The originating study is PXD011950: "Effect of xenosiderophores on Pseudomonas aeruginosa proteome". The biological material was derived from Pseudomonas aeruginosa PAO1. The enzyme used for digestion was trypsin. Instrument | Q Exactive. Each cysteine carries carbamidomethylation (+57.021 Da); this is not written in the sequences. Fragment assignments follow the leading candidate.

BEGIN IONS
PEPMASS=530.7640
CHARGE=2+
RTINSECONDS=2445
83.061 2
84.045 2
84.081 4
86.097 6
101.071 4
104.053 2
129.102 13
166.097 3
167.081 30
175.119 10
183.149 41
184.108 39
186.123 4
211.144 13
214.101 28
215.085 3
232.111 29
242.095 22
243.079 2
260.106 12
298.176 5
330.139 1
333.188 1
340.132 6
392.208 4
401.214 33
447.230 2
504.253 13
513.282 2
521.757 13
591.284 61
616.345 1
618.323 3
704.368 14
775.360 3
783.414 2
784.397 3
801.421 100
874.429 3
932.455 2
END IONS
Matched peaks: 175.119 (y1 +R), 333.188 (y3 +AS), 447.230 (y4 +N), 504.253 (y5 +G), 591.284 (y6 +S), 704.368 (y7 +I), 801.421 (y8 +P), 401.214 (y8++), 932.455 (y9 +M), 260.106 (b2 +QM), 783.414 (y8-H2O), 784.397 (y8-NH3), 392.208 (y8-H2O++), 242.095 (b2-H2O), 243.079 (b2-NH3), 340.132 (b3-NH3), 101.071 (a1), 232.111 (a2), 521.757 (parent-H2O++), 183.149 (int(PI-CO)), 211.144 (int(PI)), 298.176 (int(PIS)), 330.139 (int(SGNA)), 84.045 (imm. Q-NH3), 86.097 (imm. L/I), 104.053 (imm. M)
ID: QMPISGNASR [99%]
Elemental formula: C42H73N15O15S; Matched intensity: 74%; Bonds covered: 8 of 9; Protein: Dehydrogenase (PA0943, Q9I515); Residues: 34-43; Neutral mass: 1059.513 Da; Stretches of unproven order: A8-S9